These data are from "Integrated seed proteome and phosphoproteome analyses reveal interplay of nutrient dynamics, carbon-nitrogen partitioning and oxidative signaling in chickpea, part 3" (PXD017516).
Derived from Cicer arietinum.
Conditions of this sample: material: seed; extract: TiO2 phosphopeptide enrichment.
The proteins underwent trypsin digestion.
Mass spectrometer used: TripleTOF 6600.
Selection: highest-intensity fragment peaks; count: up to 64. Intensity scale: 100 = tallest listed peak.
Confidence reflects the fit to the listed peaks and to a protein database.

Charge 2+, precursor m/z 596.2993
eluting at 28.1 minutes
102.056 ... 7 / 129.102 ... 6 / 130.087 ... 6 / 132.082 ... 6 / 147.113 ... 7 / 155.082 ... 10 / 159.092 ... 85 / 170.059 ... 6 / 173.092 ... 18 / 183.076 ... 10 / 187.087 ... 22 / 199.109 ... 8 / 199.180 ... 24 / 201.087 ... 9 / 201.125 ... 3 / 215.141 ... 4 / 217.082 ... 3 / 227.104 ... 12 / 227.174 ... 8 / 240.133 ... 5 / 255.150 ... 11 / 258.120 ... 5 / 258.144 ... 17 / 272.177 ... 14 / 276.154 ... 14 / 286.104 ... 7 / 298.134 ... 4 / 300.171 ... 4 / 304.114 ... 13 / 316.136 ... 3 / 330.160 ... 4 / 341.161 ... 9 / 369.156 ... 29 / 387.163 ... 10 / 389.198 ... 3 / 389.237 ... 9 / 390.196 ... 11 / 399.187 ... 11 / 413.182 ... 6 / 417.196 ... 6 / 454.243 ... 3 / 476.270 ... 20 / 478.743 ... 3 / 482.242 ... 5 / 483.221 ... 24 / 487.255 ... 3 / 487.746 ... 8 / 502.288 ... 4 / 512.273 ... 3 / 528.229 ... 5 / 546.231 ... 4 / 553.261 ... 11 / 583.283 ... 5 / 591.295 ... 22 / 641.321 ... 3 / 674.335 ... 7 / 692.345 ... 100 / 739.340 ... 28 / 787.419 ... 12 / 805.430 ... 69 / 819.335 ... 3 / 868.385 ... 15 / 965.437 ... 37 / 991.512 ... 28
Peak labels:
y1 147.113
y2 276.154
y3 389.237
y4 476.270
y5 591.295
y6 692.345
y7 805.430
y8 991.512
b2 201.087
b3 387.163
y1-H2O 129.102
y1-NH3 130.087
y2-H2O 258.144
y6-H2O 674.335
y7-H2O 787.419
y8-H2O++ 487.255
y8-NH3++ 487.746
b2-H2O 183.076
b3-H2O 369.156
b4-H2O 482.242
b5-H2O 583.283
a1 102.056
a2 173.092
TD internal 217.082
WL-CO internal 272.177
TDS-H2O internal 286.104
WL internal 300.171
TDS internal 304.114
LTDS internal 417.196
imm W 159.092
Putative peptide: EAWLTDSIEK
Estimated probability: 0.99
Molecular formula: C53H82N12O19
Theoretical neutral mass: 1190.5819 Da
Error: +1.8 ppm
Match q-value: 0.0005
Protein match: Poly [ADP-ribose] polymerase (LOC101514608, A0A1S2YKV2)
Position in protein: 254-263
Stretches of unproven order: E1-A2